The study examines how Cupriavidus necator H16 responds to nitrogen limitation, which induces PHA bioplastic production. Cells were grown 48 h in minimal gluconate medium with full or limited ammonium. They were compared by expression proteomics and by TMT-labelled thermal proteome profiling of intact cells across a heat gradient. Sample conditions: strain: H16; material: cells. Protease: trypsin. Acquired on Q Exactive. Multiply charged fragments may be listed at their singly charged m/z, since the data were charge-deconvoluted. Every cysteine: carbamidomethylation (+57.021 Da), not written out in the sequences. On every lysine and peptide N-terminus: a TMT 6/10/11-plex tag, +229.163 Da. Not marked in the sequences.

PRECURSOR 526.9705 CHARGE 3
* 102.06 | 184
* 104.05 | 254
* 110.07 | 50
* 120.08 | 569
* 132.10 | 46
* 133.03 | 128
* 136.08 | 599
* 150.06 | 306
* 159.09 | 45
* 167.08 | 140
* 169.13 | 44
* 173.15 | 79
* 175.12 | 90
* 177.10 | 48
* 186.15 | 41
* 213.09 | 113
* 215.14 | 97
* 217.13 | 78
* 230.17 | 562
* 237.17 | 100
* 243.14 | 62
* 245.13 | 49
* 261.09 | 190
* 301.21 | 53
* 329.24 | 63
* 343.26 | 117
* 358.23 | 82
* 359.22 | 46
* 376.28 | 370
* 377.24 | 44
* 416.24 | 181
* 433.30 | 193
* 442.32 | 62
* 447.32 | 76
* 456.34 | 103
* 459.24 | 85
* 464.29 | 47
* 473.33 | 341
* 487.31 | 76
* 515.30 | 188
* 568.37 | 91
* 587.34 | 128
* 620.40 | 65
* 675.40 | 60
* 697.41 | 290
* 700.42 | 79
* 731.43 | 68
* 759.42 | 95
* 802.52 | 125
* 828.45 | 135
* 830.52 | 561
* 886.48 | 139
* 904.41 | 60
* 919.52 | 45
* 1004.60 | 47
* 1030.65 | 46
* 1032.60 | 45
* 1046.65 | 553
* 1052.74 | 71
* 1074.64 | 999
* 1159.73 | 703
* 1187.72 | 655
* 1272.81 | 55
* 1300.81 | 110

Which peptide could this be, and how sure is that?
  ADGKPFLLEM | 0.99

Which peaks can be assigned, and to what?
150.06 [y1]; 301.21 [b1]; 416.24 [b2]; 830.52 [b4]; 464.29 [b5++]; 1074.64 [b6]; 1187.72 [b7]; 1300.81 [b8]; 261.09 [y2-H2O]; 802.52 [a4]; 1046.65 [a6]; 1159.73 [a7]; 1272.81 [a8]; 102.06 [E immonium]; 104.05 [M immonium]; 120.08 [F immonium]; 230.17 [intact tag]

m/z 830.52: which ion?
m/z 830.52 is labelled b4, which refers to the first 4 residues (ADGK), charge 1+.